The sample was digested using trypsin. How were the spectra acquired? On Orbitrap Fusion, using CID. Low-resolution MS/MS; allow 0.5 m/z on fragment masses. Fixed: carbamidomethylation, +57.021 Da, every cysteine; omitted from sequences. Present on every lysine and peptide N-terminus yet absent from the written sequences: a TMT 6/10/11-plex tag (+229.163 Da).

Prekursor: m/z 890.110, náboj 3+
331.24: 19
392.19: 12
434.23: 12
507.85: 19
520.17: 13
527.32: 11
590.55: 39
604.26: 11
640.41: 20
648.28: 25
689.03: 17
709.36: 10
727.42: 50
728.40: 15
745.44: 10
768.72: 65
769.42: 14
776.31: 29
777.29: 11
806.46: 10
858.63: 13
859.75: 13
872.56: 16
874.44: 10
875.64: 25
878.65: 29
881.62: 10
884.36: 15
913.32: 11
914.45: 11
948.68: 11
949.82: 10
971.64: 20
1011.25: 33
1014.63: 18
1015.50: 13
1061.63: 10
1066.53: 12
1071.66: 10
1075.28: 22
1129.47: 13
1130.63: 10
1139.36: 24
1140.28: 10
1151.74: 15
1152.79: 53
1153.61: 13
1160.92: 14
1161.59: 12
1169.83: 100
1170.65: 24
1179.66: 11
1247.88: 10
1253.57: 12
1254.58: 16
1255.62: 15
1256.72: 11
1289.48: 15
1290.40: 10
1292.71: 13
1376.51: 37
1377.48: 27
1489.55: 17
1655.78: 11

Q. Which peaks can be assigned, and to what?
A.
* 392.19 = y3
* 520.17 = y4
* 648.28 = y5
* 776.31 = y6
* 913.32 = y7
* 507.85 = y8²⁺
* 1129.47 = y9
* 1289.48 = y10
* 1376.51 = y11
* 689.03 = y11²⁺
* 1489.55 = y12
* 745.44 = y12²⁺
* 971.64 = y16²⁺
* 1071.66 = y18²⁺
* 1169.83 = y20²⁺
* 331.24 = b1
* 527.32 = b3
* 640.41 = b4
* 727.42 = b5
* 1179.66 = b9
* 590.55 = b9²⁺
* 1292.71 = b10
* 878.65 = b14²⁺
* 1011.25 = b16²⁺
* 1075.28 = b17²⁺
* 1139.36 = b18²⁺
* 1247.88 = b20²⁺
* 806.46 = b6-H2O
* 884.36 = precursor-H2O³⁺
* 728.40 = b5 13C
* 777.29 = y6 13C
* 1130.63 = y9 13C
* 1290.40 = y10 13C
* 1377.48 = y11 13C

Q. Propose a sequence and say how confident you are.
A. TPVLSPQNLLSCDTHQQQGCR [near certain]